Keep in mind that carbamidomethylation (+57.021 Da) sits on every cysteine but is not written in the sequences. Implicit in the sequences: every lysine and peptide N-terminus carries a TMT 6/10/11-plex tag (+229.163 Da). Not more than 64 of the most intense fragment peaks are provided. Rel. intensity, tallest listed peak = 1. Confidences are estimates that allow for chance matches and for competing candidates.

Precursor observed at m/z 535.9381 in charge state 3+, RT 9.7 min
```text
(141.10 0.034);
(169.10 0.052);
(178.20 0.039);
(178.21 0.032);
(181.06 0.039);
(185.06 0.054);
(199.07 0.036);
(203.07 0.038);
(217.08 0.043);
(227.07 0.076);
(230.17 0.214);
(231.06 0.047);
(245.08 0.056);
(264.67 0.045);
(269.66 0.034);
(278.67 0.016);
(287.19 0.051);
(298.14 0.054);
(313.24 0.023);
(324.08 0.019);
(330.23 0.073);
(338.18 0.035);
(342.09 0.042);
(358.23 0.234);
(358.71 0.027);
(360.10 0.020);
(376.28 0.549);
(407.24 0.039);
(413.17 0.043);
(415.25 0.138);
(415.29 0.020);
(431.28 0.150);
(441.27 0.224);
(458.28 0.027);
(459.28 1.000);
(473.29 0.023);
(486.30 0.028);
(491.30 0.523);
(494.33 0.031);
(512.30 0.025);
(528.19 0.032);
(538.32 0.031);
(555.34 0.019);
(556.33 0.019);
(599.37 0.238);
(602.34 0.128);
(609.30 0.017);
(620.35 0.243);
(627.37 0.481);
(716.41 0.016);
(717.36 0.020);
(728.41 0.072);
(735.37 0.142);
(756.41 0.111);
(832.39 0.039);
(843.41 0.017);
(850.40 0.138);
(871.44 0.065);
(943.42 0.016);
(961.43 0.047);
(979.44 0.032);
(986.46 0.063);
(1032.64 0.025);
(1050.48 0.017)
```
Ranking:
#1 GATPAEDDEDK (0.99)
Modifications: only the fixed ones
Bonds covered: 10 of 10
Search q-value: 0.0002
Protein match: Elongation factor 1-delta (Eef1d, P57776)
Position in protein: 145-155
Taxon: Mus musculus
Precursor neutral mass: 1604.792 Da
Fragment ions: 141.10 -> internal PA-CO | 169.10 -> internal PA | 203.07 -> internal DD-CO | 217.08 -> internal ED-CO | 227.07 -> internal ED-H2O | 230.17 -> tag ion | 231.06 -> internal DD | 245.08 -> internal ED | 287.19 -> b_1 | 298.14 -> internal PAE | 330.23 -> a_2 | 342.09 -> internal EDD-H2O | 358.23 -> b_2 | 360.10 -> internal EDD | 376.28 -> y_1 | 413.17 -> internal PAED | 431.28 -> a_3 | 441.27 -> b_3-H2O | 459.28 -> b_3 | 473.29 -> y_2-H2O | 491.30 -> y_2 | 528.19 -> internal PAEDD | 538.32 -> b_4-H2O | 556.33 -> b_4 | 599.37 -> a_5 | 602.34 -> y_3-H2O | 620.35 -> y_3 | 627.37 -> b_5 | 717.36 -> y_4-H2O | 728.41 -> a_6 | 735.37 -> y_4 | 756.41 -> b_6 | 832.39 -> y_5-H2O | 850.40 -> y_5 | 871.44 -> b_7 | 961.43 -> y_6-H2O | 979.44 -> y_6 | 986.46 -> b_8 | 1050.48 -> y_7

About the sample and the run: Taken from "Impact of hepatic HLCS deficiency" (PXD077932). Derived from Mus musculus. Conditions of this sample: run type: fraction series; material: liver; genotype: Hlcs floxed; time: 24 h fasted; tmt mix: eGFP-injected control and iCre-injected Hlcs liver knockout; fraction: 1. Digestion protease: trypsin. The spectra come from Orbitrap Fusion Lumos, and fragmentation was by HCD.